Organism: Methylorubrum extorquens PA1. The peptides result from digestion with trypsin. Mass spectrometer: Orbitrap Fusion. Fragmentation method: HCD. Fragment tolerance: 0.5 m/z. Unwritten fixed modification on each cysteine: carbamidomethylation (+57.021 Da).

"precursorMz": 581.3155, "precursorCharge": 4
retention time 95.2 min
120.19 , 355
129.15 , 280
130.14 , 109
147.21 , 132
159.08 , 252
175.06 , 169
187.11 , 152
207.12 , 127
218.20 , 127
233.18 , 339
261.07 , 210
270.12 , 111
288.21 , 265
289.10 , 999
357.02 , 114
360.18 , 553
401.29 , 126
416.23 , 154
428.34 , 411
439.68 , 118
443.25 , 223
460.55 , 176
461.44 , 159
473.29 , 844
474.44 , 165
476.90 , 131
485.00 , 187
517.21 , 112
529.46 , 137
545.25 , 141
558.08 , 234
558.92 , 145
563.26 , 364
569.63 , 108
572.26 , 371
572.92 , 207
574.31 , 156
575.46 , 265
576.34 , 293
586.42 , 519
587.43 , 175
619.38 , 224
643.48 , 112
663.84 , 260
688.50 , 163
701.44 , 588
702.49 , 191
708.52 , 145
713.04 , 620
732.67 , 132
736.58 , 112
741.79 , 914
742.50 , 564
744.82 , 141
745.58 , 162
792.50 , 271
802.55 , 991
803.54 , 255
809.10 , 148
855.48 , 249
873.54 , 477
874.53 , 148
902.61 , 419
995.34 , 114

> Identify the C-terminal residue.
K (lysine).

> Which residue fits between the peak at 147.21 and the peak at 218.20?
The interval measures 70.99 and matches alanine (A), residue mass 71.04.

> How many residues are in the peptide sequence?
21 amino acid residues.

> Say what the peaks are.
y20³⁺ (741.79); y19³⁺ (713.04); imm(F) (120.19); y1-H2O (129.15); y8 (792.50); a2 or y3²⁺ (159.08); y13²⁺ (688.50); y6 or y11²⁺ (574.31); b2 (187.11); y15²⁺ (809.10); y14²⁺ (744.82); y1 (147.21); y2 (218.20); y18²⁺ (995.34); y10²⁺ (517.21)

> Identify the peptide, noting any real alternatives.
VSFDEQKLVENIKAFADAVAK [very strong, 99%]

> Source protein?
Large ribosomal subunit protein uL1 (rplA, A9W8M1), residues 178 to 198.

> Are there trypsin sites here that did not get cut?
2, namely after K7 and K13.

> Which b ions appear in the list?
b2.

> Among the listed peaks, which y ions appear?
y1, y2, y8, y10, y13, y14, y15, y18, y19 and y20.